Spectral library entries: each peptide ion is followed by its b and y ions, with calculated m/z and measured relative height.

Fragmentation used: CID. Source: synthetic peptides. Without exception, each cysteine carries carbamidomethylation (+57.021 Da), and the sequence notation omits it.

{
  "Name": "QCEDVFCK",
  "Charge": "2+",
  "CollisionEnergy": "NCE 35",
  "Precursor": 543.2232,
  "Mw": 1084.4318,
  "mzs": [277.144,289.096,307.143,399.179,418.139,454.212,479.194,553.280,632.234,668.307,779.303,797.350,939.333,957.380],
  "intensities": [1,5,23,1,1,100,4,22,2,24,5,23,3,3],
  "label": ["y4++","b2","y2","y6++","b3","y3","y7++","y4","b5","y5","b6","y6","b7","y7"]
}

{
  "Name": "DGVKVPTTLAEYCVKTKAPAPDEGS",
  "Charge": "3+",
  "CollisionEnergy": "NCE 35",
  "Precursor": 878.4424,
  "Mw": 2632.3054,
  "mzs": [272.124,292.114,349.198,400.219,407.141,436.211,456.263,491.782,499.287,504.194,550.783,556.303,575.231,596.340,600.317,637.835,672.284,680.332,697.388,743.321,761.864,767.385,798.436,826.385,831.432,861.904,871.416,911.520,918.446,946.003,968.970,972.463,981.522,982.557,1019.494,1030.048,1065.567,1068.020,1100.558,1111.599,1114.093,1117.554,1171.607,1181.602,1199.627,1259.646,1264.639,1274.663,1359.657,1434.693,1522.721,1533.762,1651.763,1722.800,1835.884,1936.932],
  "intensities": [1,1,1,4,1,1,1,2,13,14,1,2,2,1,1,1,17,2,2,11,7,4,3,10,3,6,1,2,1,9,3,19,12,5,3,2,21,100,6,5,1,24,1,9,3,1,2,2,2,1,2,2,1,1,1,1],
  "label": ["b3","y3","b7++","b4","y4","y9++","b9++","b10++","b5","y5","y11++","b11++","y6","b6","y12++","b12++","y7","y13++","b7","y8","y14++","b14++","b8","y15++","b15++","y16++","y9","b9","y17++","b17++","y18++","y10","b18++","b10","y19++","b19++","b20++","y20++","y11","b11","b21++","y21++","b22++","y22++","y12","y24++","b24++","b12","y13","b13","y14","b14","y15","y16","y17","y18"]
}

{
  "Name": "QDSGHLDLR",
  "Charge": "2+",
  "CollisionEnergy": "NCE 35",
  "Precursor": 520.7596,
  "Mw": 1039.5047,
  "mzs": [175.119,244.093,263.106,288.203,327.190,331.125,355.701,377.162,388.146,399.217,403.230,433.704,456.730,516.314,525.205,638.289,653.373,710.394,753.316,797.426,866.400,912.453],
  "intensities": [4,4,1,100,1,1,1,1,1,12,5,1,3,1,1,2,2,2,47,9,1,1],
  "label": ["y1","b2","b5++","y2","y5++","b3","y6++","b7++","b4","y7++","y3","b8++","y8++","y4","b5","b6","y5","y6","b7","y7","b8","y8"]
}

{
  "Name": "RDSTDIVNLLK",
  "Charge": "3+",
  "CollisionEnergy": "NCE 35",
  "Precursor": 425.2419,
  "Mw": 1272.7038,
  "mzs": [147.113,180.087,187.144,244.166,260.197,272.135,288.125,293.700,344.667,350.242,359.167,373.281,394.201,407.755,451.222,458.279,460.215,487.324,501.795,507.764,559.309,564.306,575.242,586.392,688.326,699.476,787.394,814.503,901.437,915.551,1014.521],
  "intensities": [14,2,2,4,13,1,4,39,41,38,6,8,43,49,5,2,10,55,2,27,1,47,89,100,26,15,1,3,1,1,1],
  "label": ["y1","b3++","y3++","y4++","y2","b2","b5++","y5++","b6++","y6++","b3","y3","b7++","y7++","b8++","y8++","b4","y4","y9++","b9++","y10++","b10++","b5","y5","b6","y6","b7","y7","b8","y8","b9"]
}

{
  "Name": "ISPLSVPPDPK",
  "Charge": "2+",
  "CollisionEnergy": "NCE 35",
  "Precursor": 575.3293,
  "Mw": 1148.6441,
  "mzs": [201.123,244.166,277.153,298.176,326.687,359.193,370.203,411.260,426.745,456.245,475.271,498.292,518.787,553.298,597.361,652.366,694.413,739.398,791.466,852.483,906.493,949.535,1003.546,1036.567],
  "intensities": [1,9,1,1,1,1,1,3,1,1,100,2,4,31,18,4,1,7,1,1,8,5,1,1],
  "label": ["b2","y2","y5++","b3","y6++","y3","y7++","b4","y8++","y4","y9++","b5","y10++","y5","b6","y6","b7","y7","b8","y8","b9","y9","b10","y10"]
}

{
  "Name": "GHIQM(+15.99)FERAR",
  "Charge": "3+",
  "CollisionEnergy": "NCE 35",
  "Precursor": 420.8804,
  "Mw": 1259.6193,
  "mzs": [175.119,195.088,201.632,246.156,266.154,308.172,339.688,365.671,402.257,413.205,430.192,436.230,477.235,508.243,531.300,533.777,543.761,583.266,602.306,678.368,730.334,825.404,859.377],
  "intensities": [2,35,2,1,1,11,1,1,18,4,1,4,44,2,1,100,2,1,1,1,1,1,1],
  "label": ["y1","b2","y3++","y2","y4++","b3","y5++","b6++","y3","y6++","b7++","b4","y7++","b8++","y4","y8++","b9++","b5","y9++","y5","b6","y6","b7"]
}

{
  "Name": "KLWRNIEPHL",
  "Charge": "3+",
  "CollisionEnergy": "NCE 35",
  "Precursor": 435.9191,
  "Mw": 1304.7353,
  "mzs": [132.102,242.186,248.132,269.161,292.687,304.674,349.708,361.695,366.214,406.250,428.266,439.746,470.772,495.256,519.298,532.785,584.367,587.828,589.327,608.340,698.410,722.383,811.494,878.484,940.536,1037.589,1064.564],
  "intensities": [4,2,1,5,1,1,2,1,61,4,1,1,35,3,9,56,1,71,100,1,1,2,1,1,1,1,1],
  "label": ["y1","b2","y4++","y2","b4++","y5++","b5++","y6++","y3","b6++","b3","y7++","b7++","y4","b8++","y8++","b4","b9++","y9++","y5","b5","y6","b6","y7","b7","b8","y8"]
}